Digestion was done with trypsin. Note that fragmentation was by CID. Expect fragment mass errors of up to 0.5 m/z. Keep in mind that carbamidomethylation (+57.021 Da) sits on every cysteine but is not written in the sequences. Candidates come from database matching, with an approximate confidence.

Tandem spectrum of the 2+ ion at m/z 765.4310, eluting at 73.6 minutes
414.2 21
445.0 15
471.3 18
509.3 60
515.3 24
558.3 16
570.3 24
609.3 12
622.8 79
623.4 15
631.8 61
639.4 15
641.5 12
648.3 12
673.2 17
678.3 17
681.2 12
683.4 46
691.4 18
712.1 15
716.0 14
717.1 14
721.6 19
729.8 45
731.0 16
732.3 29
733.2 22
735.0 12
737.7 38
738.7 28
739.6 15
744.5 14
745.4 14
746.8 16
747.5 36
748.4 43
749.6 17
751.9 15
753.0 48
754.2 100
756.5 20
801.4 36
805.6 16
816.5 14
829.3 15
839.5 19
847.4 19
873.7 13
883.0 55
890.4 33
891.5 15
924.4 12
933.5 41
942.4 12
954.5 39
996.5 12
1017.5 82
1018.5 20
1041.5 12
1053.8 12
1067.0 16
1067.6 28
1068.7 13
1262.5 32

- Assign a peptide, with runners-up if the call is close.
  EYGLIDGVIVNPLK - 99%

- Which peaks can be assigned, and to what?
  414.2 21 ?
445.0 15 ?
471.3 18 y(4)
509.3 60 ?
515.3 24 ?
558.3 16 b(5)-H2O
570.3 24 y(5)
609.3 12 ?
622.8 79 ?
623.4 15 ?
631.8 61 ?
639.4 15 ?
641.5 12 ?
648.3 12 ?
673.2 17 b(6)-H2O
678.3 17 ?
681.2 12 ?
683.4 46 y(6)
691.4 18 b(6)
712.1 15 ?
716.0 14 ?
717.1 14 ?
721.6 19 ?
729.8 45 ?
731.0 16 ?
732.3 29 ?
733.2 22 ?
735.0 12 ?
737.7 38 ?
738.7 28 ?
739.6 15 ?
744.5 14 ?
745.4 14 ?
746.8 16 ?
747.5 36 ?
748.4 43 b(7)
749.6 17 ?
751.9 15 ?
753.0 48 ?
754.2 100 ?
756.5 20 parent-H2O++
801.4 36 ?
805.6 16 ?
816.5 14 ?
829.3 15 b(8)-H2O
839.5 19 y(8)
847.4 19 b(8)
873.7 13 ?
883.0 55 ?
890.4 33 ?
891.5 15 ?
924.4 12 ?
933.5 41 ?
942.4 12 b(9)-H2O
954.5 39 y(9)
996.5 12 ?
1017.5 82 ?
1018.5 20 ?
1041.5 12 b(10)-H2O
1053.8 12 ?
1067.0 16 ?
1067.6 28 y(10)
1068.7 13 y(10) isotope
1262.5 32 ?

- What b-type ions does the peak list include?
  b6, b7 and b8.

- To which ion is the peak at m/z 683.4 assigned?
  The ion y(6) gives the peak at m/z 683.4; it corresponds to the last 6 residues (IVNPLK), charge 1+.

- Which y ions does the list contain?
  y4, y5, y6, y8, y9 and y10.